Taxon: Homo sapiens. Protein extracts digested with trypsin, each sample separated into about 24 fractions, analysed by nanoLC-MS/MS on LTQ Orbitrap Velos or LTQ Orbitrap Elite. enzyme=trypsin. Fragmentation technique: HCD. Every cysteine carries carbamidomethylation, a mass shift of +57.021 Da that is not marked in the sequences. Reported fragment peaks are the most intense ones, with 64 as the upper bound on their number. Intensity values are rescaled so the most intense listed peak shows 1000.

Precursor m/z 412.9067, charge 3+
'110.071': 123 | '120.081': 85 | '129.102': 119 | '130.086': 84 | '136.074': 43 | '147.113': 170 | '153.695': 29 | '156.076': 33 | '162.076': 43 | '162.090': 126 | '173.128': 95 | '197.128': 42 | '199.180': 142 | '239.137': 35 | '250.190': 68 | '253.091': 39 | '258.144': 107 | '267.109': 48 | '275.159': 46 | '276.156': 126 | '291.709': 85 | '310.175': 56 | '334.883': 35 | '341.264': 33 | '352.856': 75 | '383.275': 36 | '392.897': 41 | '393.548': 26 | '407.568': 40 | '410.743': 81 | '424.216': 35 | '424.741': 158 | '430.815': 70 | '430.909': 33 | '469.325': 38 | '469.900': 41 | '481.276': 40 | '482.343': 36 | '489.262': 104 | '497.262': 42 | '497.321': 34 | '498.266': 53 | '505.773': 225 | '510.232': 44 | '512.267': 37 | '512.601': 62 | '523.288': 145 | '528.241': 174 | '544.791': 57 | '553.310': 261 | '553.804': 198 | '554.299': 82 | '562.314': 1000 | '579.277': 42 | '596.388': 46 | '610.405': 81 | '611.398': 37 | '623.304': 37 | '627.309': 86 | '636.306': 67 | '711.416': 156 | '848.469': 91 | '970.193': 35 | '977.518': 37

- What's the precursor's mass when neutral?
  Mass (neutral) 1235.698 Da, computed as (m/z − 1.00728) × 3.

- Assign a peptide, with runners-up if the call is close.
  ILRVQVN(+0.98)HEK (0.99)

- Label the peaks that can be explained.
  y1	147.113
y2	276.156
y4	528.241
y5	627.309
y8^2	505.773
y9^2	562.314
b3	383.275
b4	482.343
b5	610.405
y1-H2O	129.102
y1-NH3	130.086
y2-H2O	258.144
y4-H2O	510.232
y8-NH3^2	497.262
y9-H2O^2	553.310
y9-NH3^2	553.804
a2	199.180
int(N(+0.98)H)	253.091
int(HE)	267.109
int(LRVQ)	497.321
immonium H	110.071

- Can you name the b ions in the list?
  b3, b4 and b5.